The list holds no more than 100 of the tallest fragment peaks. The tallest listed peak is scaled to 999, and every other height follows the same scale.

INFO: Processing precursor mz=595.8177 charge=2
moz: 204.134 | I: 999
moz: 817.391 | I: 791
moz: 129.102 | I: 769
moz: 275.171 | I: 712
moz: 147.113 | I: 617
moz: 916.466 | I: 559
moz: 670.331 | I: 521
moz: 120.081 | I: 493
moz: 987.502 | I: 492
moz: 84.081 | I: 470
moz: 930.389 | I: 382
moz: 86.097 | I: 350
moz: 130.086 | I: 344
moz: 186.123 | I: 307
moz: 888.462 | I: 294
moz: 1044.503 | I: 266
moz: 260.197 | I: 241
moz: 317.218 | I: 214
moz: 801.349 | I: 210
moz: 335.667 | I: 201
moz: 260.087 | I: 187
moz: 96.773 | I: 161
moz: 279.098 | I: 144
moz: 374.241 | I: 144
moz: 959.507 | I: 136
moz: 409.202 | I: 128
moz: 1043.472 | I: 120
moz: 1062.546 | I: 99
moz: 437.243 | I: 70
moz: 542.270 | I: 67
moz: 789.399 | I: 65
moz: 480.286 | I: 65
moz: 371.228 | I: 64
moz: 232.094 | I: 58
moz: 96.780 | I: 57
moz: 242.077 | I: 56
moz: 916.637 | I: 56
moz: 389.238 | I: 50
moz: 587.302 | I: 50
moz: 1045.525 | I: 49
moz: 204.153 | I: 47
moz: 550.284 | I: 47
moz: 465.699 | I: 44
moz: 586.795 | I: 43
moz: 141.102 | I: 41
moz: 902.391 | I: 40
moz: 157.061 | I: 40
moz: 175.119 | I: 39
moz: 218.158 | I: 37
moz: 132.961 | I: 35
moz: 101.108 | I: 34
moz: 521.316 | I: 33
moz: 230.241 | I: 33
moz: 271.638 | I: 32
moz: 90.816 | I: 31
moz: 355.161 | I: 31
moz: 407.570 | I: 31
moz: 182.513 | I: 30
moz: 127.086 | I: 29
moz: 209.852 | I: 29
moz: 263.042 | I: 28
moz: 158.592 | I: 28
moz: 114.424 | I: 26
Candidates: {"[Carbamidomethyl]-RQEAQFVAGK": "long shot", "RQE[Carbamidomethyl]AQFVAGK": "long shot"}
Same sequence; the site is what is uncertain.
What each peak is for the first candidate: [(84.081, "imm(K-NH3)"), (101.108, "imm(K)"), (120.081, "imm(F)"), (129.102, "y1-H2O"), (130.086, "y1-NH3"), (147.113, "y1"), (186.123, "y2-H2O"), (204.134, "y2"), (275.171, "y3"), (335.667, "b5^2"), (374.241, "y4"), (409.202, "b6^2"), (521.316, "y5"), (542.270, "b4"), (587.302, "parent-NH3^2"), (670.331, "b5"), (789.399, "a6"), (817.391, "b6"), (916.466, "b7"), (959.507, "y9-H2O"), (987.502, "b8")]

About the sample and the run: Digest: trypsin. Instrument = Q Exactive; fragmentation = HCD.